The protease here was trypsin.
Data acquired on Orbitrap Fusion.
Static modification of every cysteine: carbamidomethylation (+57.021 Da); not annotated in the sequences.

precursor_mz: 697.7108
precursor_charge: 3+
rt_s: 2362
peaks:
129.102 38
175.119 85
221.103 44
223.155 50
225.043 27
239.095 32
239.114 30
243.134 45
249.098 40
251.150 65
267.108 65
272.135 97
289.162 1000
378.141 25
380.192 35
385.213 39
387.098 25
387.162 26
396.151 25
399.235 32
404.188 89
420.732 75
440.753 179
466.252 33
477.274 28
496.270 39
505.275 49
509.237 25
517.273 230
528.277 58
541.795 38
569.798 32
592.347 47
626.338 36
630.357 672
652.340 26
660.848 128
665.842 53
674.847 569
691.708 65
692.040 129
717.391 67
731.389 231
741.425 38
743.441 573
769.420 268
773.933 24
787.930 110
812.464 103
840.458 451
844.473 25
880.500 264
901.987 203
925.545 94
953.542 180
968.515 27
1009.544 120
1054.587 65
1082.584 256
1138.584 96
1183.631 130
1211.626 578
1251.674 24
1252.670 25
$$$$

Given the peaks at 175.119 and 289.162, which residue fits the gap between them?
Here the gap is 114.043, a match for asparagine (N) with its residue mass of 114.043.

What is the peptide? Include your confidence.
RLEELGAALEEHLILDNR [high, 99%]

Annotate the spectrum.
y1	175.119
y2	289.162
y3	404.188
y4	517.273
y5	630.357
y6	743.441
y7	880.500
y7++	440.753
y8	1009.544
y8++	505.275
y9	1138.584
y9++	569.798
y10	1251.674
y10++	626.338
b3	399.235
b4	528.277
b7	769.420
b7++	385.213
b8	840.458
b8++	420.732
b9	953.542
b9++	477.274
b10	1082.584
b10++	541.795
b11	1211.626
b12++	674.847
b13++	731.389
b14++	787.930
b15++	844.473
b16++	901.987
y2-NH3	272.135
y3-NH3	387.162
y8-H2O++	496.270
b12-H2O++	665.842
a7	741.425
a8	812.464
a9	925.545
a10	1054.587
a11	1183.631
parent-H2O+++	691.708
parent-NH3+++	692.040
internal HL-CO	223.155
internal EH-CO	239.114
internal LE	243.134
internal EH-H2O	249.098
internal HL	251.150
internal EH	267.108
internal EEH-H2O	378.141
internal EHL	380.192
internal EEH	396.151
internal LEEH	509.237
y10 isotope	1252.670

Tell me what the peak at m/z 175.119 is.
m/z 175.119 is assigned as y1, that is, the last residue (R), charge 1+.

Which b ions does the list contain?
b3, b4, b7, b8, b9, b10, b11, b12, b13, b14, b15 and b16.

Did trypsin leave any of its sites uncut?
The chain stayed uncut after R1, which makes 1.

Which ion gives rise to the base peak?
Peak at m/z 289.162, assigned y2: the last 2 residues (NR), charge 1+.